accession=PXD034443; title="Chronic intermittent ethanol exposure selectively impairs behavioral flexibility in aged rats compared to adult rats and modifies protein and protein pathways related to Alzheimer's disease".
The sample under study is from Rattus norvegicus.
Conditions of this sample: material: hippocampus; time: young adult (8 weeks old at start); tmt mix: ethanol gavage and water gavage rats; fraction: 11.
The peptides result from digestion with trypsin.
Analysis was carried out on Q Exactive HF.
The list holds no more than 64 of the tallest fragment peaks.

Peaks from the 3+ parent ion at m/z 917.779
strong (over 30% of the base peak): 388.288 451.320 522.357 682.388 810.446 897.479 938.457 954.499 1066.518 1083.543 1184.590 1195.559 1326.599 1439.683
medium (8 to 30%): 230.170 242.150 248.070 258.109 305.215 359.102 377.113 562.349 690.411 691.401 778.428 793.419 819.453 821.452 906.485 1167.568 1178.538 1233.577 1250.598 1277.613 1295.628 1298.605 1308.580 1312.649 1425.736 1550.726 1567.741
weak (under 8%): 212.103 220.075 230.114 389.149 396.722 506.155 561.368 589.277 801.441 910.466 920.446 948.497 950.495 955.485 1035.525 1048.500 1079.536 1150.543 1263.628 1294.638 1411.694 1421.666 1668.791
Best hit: C(cam)SEEK(tmtpro)QEMLQTEGSQC(cam)AK(tmtpro)
Match probability: 99%
Mods: carbamidomethylation on C1, a TMTpro tag on K5, carbamidomethylation on C16 and a TMTpro tag on K18; Monoisotopic mass: 2750.3170 Da; From protein: V-type proton ATPase subunit H (Atp6v1h, A0A8I5ZWI2); Stretches of unproven order: C1-S2
Peak identities: 682.39 = y3; 954.50 = y6; 1195.56 = b7; 451.32 = y1; 522.36 = y2; 1326.60 = b8; 1184.59 = y8; 938.46 = b5; 1066.52 = b6; 1439.68 = b9; 1083.54 = y7; 810.45 = y4; 897.48 = y5; 1167.57 = y8-NH3; 1178.54 = b7-NH3; 1312.65 = y9; 793.42 = y4-NH3; 819.45 = int. EEK(tmtpro)Q; 305.22 = intact tag; 1567.74 = b10; 1295.63 = y9-NH3; 690.41 = int. EK(tmtpro)Q; 778.43 = int. SEEK(tmtpro); 1308.58 = b8-H2O; 359.10 = b3-H2O; 1298.61 = a8; 377.11 = b3; 821.45 = int. K(tmtpro)QEM; 562.35 = int. EK(tmtpro); 248.07 = b2; 1425.74 = y10; 258.11 = int. QE; 1550.73 = b10-NH3; 242.15 = int. LQ; 561.37 = int. K(tmtpro)Q; 1294.64 = y9-H2O; 1421.67 = b9-H2O; 1048.50 = b6-H2O; 212.10 = int. QT-H2O; 1668.79 = b11; 506.16 = b4; 389.15 = int. QEM; 589.28 = b7-H2O^2; 230.11 = int. QT; 1411.69 = a9; 920.45 = b5-H2O; 220.08 = a2; 910.47 = a5